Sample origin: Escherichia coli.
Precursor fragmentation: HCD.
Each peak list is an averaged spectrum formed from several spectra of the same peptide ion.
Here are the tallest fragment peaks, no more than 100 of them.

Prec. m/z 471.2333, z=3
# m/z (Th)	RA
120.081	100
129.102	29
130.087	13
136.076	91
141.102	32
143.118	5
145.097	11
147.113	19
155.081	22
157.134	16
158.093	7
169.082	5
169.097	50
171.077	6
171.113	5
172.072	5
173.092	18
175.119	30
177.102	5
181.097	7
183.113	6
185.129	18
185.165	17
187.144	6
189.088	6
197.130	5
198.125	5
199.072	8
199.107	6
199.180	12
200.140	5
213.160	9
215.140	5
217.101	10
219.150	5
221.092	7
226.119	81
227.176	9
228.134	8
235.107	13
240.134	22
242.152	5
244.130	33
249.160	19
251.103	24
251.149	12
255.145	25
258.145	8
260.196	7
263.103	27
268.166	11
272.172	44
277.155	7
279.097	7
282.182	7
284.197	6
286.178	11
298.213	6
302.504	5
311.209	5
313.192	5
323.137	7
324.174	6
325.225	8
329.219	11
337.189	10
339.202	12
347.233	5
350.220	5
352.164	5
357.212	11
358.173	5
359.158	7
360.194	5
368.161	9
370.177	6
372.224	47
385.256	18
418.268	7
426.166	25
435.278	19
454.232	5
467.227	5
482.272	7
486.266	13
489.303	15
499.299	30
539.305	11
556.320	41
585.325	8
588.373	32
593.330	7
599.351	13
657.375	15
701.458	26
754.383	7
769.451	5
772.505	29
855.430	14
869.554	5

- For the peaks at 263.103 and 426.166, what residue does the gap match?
  The observed gap, 163.063, agrees with the residue mass of tyrosine (Y), 163.063.

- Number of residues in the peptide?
  Length: 12 residues.

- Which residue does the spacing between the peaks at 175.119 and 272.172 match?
  Taking the difference yields 97.053, in agreement with proline (P), residue mass 97.053.

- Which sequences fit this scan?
  FDYLTDTGNLPR (almost certain)

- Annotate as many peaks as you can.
  175.119 y1, 272.172 y2, 385.256 y3, 499.299 y4, 556.320 y5, 657.375 y6, 263.103 b2, 426.166 b3, 158.093 y1-17, 255.145 y2-17, 482.272 y4-17, 754.383 y7-18, 855.430 y8-18, 235.107 a2, 120.081 immonium F, 136.076 immonium Y